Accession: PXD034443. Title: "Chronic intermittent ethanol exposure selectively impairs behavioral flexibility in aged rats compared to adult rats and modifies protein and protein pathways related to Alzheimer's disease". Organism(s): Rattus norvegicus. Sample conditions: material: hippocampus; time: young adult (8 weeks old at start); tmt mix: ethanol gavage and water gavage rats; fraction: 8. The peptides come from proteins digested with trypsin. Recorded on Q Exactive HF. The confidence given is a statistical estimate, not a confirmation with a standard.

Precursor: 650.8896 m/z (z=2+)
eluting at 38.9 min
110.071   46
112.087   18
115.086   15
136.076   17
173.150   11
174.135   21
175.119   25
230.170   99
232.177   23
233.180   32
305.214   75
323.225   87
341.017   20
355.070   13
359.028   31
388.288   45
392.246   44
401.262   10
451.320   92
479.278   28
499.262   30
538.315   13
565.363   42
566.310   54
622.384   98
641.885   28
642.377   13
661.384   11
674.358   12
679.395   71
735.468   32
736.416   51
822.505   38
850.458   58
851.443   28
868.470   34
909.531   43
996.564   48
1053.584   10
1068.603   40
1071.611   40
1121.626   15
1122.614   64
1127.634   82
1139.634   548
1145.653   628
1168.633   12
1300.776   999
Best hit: [TMTpro]-SSSLGNK[TMTpro]
ID confidence: very strong, 99%
Mods: a TMTpro tag on the N-terminus and a TMTpro tag on K7 | Molecular formula: C43[13C]14H99N11[15N]4O18 | Error: +0.2 ppm | Share of listed intensity explained: 46% | Bonds covered: 6 of 6 | Observed mass: 1299.765 Da | Order not shown by the fragments: none
Identified fragments:
tag ion 305.214
b1+ 392.246
y1+ 451.320
b2+ 479.278
a3+ 538.315
y2+ 565.363
b3+ 566.310
y3+ 622.384
precursor-H2O++ 641.885
precursor-NH3++ 642.377
b4-H2O+ 661.384
b4+ 679.395
y4+ 735.468
b5+ 736.416
y5+ 822.505
b6+ 850.458
y6+ 909.531
precursor+ 1300.776